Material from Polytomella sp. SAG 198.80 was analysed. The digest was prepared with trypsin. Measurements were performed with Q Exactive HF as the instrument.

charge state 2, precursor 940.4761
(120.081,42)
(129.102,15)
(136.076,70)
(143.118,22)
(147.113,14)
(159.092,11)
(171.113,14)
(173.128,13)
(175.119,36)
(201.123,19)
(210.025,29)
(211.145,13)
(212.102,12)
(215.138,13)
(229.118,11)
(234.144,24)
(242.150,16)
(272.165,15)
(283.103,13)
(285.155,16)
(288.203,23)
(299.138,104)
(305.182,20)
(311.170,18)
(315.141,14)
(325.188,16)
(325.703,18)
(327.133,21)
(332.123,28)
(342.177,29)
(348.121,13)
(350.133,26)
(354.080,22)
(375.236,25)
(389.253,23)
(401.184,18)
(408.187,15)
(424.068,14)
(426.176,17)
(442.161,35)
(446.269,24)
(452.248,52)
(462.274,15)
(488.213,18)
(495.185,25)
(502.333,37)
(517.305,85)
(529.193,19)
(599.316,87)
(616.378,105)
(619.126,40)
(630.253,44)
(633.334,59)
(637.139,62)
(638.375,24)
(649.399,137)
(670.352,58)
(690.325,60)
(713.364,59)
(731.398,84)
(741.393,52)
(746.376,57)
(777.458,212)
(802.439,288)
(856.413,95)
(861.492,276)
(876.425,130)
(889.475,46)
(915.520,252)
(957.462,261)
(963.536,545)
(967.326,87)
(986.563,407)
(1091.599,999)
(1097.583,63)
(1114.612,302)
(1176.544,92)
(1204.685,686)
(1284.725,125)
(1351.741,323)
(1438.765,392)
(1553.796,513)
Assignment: YYDSFIQWQFLTLR (confidence 99%)
Mods: none
Chemical formula: C92H126N20O23
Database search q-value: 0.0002
From protein: leucine--tRNA ligase (PPAR00522_LOCUS6220, A0A7S0UUZ6)
Measured neutral mass: 1878.938 Da
Order taken from the database: none
Ions assigned: y8 (1091.599); y9 (1204.685); y7 (963.536); y12 (1553.796); y11 (1438.765); y10 (1351.741); y6 (777.458); y5 (649.399); a2 (299.138); Y immonium (136.076); F immonium (120.081); y4 (502.333); y1 (175.119); b3 (442.161); int(DSF-H2O) (332.123); int(DSF) (350.133); y2 (288.203); y3 (389.253); b2 (327.133); b4 (529.193); int(IQ) (242.150); int(LT) (215.138); W immonium (159.092)